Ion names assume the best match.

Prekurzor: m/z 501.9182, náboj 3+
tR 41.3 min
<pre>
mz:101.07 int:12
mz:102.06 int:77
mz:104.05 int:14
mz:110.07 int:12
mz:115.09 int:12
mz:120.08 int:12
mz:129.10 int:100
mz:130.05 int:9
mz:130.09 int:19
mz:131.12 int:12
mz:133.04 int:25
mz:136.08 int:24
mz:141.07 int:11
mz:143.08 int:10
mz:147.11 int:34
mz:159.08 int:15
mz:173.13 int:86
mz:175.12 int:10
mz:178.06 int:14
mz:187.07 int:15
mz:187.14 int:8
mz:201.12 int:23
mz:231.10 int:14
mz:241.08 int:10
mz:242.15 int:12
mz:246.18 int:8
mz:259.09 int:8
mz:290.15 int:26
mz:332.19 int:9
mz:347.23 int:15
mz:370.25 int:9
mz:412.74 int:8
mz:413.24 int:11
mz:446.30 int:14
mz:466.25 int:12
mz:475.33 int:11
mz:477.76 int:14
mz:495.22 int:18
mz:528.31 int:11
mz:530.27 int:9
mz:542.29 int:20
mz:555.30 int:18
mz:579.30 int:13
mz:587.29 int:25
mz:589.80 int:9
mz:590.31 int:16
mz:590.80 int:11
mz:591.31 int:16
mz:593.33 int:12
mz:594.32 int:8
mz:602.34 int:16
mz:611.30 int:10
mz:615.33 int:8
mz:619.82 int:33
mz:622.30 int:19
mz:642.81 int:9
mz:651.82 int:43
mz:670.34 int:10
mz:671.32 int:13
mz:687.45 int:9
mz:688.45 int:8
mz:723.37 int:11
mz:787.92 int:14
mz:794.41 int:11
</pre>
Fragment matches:
y1-H2O	129.10
imm. E	102.06
y1	147.11
b5(2+)	290.15
imm. Y	136.08
y1-NH3	130.09
imm. M	104.05
b5	579.30
imm. H	110.07
imm. Q	101.07
y6	723.37
y7	794.41
y3	332.19
y5	594.32
First choice: RHVADMAEYVGQK, probability 0.99
Monoisotopic mass: 1502.7300 Da
Precursor mass error: +1.8 ppm
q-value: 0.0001

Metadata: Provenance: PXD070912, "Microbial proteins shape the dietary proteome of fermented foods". The sample: material: tempeh; extract: SDS lysate, S-Trap tryptic peptides. Proteins were cut into peptides with trypsin. Recorded with HCD fragmentation (instrument: Orbitrap Exploris 480).